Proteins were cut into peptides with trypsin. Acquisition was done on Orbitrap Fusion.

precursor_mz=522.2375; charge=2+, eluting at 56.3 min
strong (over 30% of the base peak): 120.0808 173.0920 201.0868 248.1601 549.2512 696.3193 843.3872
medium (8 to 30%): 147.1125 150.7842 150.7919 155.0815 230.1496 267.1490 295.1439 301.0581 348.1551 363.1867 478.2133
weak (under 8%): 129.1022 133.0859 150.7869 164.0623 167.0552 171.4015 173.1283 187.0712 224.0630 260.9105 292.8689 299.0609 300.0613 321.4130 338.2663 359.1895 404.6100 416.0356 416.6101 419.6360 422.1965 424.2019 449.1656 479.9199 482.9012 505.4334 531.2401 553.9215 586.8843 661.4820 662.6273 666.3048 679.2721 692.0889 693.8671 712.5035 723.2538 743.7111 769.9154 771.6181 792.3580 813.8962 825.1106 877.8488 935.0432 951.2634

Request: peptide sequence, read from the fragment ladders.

Precursor m/z 522.2375, charge 2+, neutral mass 1042.460 Da.

The y series goes from the C-terminus, and its starting value is water plus a proton (19.018):
y1 147.1125: +128.0947 = K
y2 248.1601: +101.0476 = T
y3 363.1867: +115.0266 = D
y4 478.2133: +115.0266 = D
y5 549.2512: +71.0379 = A
y6 696.3193: +147.0681 = F
y7 843.3872: +147.0679 = F
Final y -> MH+: 200.08 = a gap that could be A + E, or C + P

Stepping through the b ions from the N-terminus, beginning from a proton (1.007):
b2 201.0868: +200.0795 = a gap that could be A + E, or C + P
b3 348.1551: +147.0683 = F

Partial sequence: [200.0795 Da]FFADDTK.

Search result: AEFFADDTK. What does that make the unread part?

The gap of 200.0795 is AE, calculated 200.080.
Whole peptide: calculated 1042.461 Da, measured 1042.460.

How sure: 99%
Ions assigned:
120.0808	imm. F
129.1022	y1-H2O+
147.1125	y1+
173.0920	a2+
187.0712	internal AD
201.0868	b2+
230.1496	y2-H2O+
248.1601	y2+
267.1490	internal FF-CO
295.1439	internal FF
348.1551	b3+
363.1867	y3+
422.1965	y7++
449.1656	internal FADD
478.2133	y4+
531.2401	y5-H2O+
549.2512	y5+
696.3193	y6+
843.3872	y7+